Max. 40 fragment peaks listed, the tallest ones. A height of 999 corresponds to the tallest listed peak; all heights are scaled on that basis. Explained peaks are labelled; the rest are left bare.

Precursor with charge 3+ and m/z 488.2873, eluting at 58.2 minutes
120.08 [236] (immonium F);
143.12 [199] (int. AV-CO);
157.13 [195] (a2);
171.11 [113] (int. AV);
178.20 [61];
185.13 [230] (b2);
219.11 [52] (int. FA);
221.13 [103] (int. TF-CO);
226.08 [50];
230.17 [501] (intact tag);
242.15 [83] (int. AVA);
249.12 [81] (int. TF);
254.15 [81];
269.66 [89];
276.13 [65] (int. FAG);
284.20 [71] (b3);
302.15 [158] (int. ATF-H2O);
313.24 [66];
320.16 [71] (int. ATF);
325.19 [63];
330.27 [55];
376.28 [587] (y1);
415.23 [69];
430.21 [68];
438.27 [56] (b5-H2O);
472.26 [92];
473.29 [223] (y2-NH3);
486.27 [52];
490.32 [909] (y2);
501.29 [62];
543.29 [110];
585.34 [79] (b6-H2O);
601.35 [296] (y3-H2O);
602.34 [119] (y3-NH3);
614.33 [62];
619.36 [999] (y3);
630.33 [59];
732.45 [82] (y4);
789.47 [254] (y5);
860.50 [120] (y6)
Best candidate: LAVATFAGIENK[TMT6plex]
Conf.: 99%
Could also be: none
Modified residues: a TMT 6/10/11-plex tag on K12
Chemical formula: C64[13C]4H112N15[15N]O19
Theoretical neutral mass: 1461.8394 Da
Taxon: Mus musculus
Observed mass: 1461.840 Da

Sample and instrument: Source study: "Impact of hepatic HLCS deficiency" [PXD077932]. Source organism: Mus musculus. The sample: run type: fraction series; material: liver; genotype: Hlcs floxed; time: 24 h fasted; tmt mix: eGFP-injected control and iCre-injected Hlcs liver knockout; fraction: 3. Proteolytic enzyme: trypsin. Instrument: Orbitrap Fusion Lumos (fragmentation by HCD).